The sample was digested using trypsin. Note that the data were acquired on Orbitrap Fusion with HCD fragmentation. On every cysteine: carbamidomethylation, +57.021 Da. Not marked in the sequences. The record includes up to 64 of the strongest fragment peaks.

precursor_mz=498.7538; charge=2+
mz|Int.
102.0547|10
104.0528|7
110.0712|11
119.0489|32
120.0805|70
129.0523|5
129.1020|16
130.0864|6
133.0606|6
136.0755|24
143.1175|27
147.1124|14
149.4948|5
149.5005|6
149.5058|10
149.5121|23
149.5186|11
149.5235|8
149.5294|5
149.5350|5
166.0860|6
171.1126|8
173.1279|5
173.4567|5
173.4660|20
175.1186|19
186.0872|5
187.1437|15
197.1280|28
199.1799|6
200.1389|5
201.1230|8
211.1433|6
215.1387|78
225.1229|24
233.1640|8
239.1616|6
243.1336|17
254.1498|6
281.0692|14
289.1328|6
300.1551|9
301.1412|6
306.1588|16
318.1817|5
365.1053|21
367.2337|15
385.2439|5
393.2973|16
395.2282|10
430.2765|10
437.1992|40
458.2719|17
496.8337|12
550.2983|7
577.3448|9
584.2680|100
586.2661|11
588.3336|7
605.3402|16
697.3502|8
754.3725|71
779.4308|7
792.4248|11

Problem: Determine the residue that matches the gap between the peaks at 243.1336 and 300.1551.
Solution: The residue matching the gap of 57.0215 is glycine (G), residue mass 57.0215.

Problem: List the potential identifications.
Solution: ELGLFMMR, 0.99

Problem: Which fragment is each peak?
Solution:
a1 102.0547
immonium M 104.0528
immonium F 120.0805
internal LG-CO 143.1175
internal LG 171.1126
y1 175.1186
a2 215.1387
b2-H2O 225.1229
b2 243.1336
y2-NH3 289.1328
b3 300.1551
y2 306.1588
internal GLF 318.1817
b4-H2O 395.2282
y3 437.1992
y4 584.2680
y5 697.3502
y6 754.3725